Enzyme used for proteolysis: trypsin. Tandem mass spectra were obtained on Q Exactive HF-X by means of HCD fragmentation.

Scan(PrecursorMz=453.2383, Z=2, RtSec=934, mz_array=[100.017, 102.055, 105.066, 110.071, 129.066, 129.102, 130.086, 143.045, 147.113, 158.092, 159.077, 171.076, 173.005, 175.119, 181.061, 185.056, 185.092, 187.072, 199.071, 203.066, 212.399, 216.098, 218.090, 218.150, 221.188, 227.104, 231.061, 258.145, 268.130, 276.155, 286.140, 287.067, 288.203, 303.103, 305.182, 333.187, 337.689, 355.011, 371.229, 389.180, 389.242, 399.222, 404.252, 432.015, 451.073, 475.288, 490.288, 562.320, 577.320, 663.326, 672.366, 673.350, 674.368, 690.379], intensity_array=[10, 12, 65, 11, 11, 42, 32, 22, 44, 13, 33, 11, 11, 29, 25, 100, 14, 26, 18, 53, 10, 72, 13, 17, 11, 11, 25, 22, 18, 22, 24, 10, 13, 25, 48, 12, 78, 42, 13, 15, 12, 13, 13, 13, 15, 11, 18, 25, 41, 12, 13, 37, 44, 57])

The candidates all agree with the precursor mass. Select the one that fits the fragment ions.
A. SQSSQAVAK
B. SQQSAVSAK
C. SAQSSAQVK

B, namely SQQSAVSAK. Matches among the b and y ions: 4 for A, 8 for B and 2 for C.

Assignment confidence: very high
What each peak is:
| m/z | ion |
|---|---|
| 129.102 | y1-H2O+ |
| 130.086 | y1-NH3+ |
| 147.113 | y1+ |
| 199.071 | b2-NH3+ |
| 216.098 | b2+ |
| 218.150 | y2+ |
| 258.145 | SAV internal |
| 305.182 | y3+ |
| 404.252 | y4+ |
| 475.288 | y5+ |
| 562.320 | y6+ |
| 672.366 | y7-H2O+ |
| 673.350 | y7-NH3+ |
| 690.379 | y7+ |